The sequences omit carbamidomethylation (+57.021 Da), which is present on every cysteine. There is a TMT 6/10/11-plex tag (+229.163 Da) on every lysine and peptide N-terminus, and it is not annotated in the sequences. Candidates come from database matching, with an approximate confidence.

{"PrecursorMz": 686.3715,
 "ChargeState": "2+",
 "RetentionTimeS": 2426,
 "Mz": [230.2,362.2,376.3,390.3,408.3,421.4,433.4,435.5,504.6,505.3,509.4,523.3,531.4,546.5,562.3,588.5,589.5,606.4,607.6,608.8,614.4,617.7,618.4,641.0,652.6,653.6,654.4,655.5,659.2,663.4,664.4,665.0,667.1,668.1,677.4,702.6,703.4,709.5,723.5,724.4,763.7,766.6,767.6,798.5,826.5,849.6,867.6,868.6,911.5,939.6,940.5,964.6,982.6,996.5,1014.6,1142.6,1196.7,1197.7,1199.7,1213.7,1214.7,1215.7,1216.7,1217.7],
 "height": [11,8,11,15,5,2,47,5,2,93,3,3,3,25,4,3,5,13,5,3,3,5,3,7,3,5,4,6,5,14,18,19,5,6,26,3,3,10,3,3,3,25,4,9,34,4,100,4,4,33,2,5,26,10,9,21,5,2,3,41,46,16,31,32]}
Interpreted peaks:
362.2: a1
376.3: y1
390.3: b1
433.4: y2
505.3: b2
546.5: y3
606.4: b3
663.4: b4
677.4: precursor-H2O^2
709.5: y4
766.6: y5
767.6: y5 iso1
798.5: a5
826.5: b5
849.6: y6-H2O
867.6: y6
868.6: y6 iso1
911.5: a6
939.6: b6
940.5: b6 iso1
964.6: y7-H2O
982.6: y7
996.5: b7
Leading candidate: CDTGYIGK
Match confidence: 0.99
Modified residues: only the fixed ones
Elemental formula: C54[13C]8H100N12[15N]2O18S
Theoretical neutral mass: 1370.7270 Da
Precursor error: +1.1 ppm
Matched intensity: 59%
Cleavages seen: 7 of 7
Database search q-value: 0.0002
Species: Homo sapiens
Precursor neutral mass: 1370.728 Da

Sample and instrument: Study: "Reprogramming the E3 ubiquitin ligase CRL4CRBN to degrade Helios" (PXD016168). Taxonomy: Homo sapiens. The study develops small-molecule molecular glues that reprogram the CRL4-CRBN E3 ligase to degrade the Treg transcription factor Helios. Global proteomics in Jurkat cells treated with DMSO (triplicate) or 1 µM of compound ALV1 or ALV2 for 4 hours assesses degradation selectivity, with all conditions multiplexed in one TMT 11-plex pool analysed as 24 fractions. The sample: run type: fraction series; strain: Jurkat; material: cells; health: T-cell acute lymphoblastic leukemia cell line; time: 4 hours; tmt channels: vehicle (DMSO) x3, ALV1 1 µM, ALV2 1 µM; fraction: 16. The digest was prepared with trypsin. For these measurements the instrument was Orbitrap Fusion Lumos and fragmentation was done by CID. Expect fragment mass errors of up to 0.5 m/z.